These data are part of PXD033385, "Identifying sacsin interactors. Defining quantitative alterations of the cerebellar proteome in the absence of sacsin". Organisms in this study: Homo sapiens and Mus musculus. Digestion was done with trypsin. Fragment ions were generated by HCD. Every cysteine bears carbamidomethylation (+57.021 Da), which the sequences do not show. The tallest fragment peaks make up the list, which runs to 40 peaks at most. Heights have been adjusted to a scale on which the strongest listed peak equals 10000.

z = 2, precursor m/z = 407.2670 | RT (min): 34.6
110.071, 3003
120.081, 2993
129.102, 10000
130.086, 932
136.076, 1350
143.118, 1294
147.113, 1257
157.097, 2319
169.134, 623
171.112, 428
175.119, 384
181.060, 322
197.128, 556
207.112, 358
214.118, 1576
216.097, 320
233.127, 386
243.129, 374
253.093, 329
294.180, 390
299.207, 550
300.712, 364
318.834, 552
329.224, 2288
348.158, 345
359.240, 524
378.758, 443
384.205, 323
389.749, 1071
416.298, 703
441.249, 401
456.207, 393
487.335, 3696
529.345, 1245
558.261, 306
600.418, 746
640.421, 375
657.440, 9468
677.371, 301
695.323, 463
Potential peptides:
#1 GVGLALRK (80%)
#2 GVGIALRK (20%)
Ions assigned under the best match:
110.071, 3003 "unassigned"
120.081, 2993 "unassigned"
129.102, 10000 "a2"
130.086, 932 "y1-NH3"
136.076, 1350 "unassigned"
143.118, 1294 "internal GL-CO"
147.113, 1257 "y1"
157.097, 2319 "b2"
169.134, 623 "unassigned"
171.112, 428 "internal GL"
175.119, 384 "unassigned"
181.060, 322 "unassigned"
197.128, 556 "unassigned"
207.112, 358 "unassigned"
214.118, 1576 "b3"
216.097, 320 "unassigned"
233.127, 386 "unassigned"
243.129, 374 "unassigned"
253.093, 329 "unassigned"
294.180, 390 "unassigned"
299.207, 550 "unassigned"
300.712, 364 "y5 2+"
318.834, 552 "unassigned"
329.224, 2288 "y6 2+"
348.158, 345 "unassigned"
359.240, 524 "unassigned"
378.758, 443 "y7 2+"
384.205, 323 "unassigned"
389.749, 1071 "unassigned"
416.298, 703 "y3"
441.249, 401 "unassigned"
456.207, 393 "unassigned"
487.335, 3696 "y4"
529.345, 1245 "unassigned"
558.261, 306 "unassigned"
600.418, 746 "y5"
640.421, 375 "unassigned"
657.440, 9468 "y6"
677.371, 301 "unassigned"
695.323, 463 "unassigned"